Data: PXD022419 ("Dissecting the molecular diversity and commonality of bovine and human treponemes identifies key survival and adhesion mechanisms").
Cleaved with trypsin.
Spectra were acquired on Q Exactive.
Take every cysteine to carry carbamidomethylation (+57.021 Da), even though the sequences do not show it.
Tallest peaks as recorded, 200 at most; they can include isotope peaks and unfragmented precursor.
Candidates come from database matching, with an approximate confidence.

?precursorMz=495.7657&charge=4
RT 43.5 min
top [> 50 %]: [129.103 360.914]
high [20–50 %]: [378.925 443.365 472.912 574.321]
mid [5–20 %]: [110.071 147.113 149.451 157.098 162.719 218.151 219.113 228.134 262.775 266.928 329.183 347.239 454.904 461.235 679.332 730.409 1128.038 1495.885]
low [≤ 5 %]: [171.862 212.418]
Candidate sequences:
- GVTCIHAAAGGVGVGVINEAK (confidence 90%)
Molecular formula: C84H142N26O27S
Precursor error: +4.0 ppm
Backbone bonds with an ion: 6 of 20
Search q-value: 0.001
Precursor neutral mass: 1979.034 Da
Order taken from the database: G1-V2, T3-V14, G15-V16, N18-E19
Fragment matches: 110.071 imm. H, 129.103 a2, 147.113 y1, 157.098 b2, 218.151 y2, 228.134 internal IN, 329.183 y3-H2O, 461.235 y4, 574.321 y5, 730.409 y7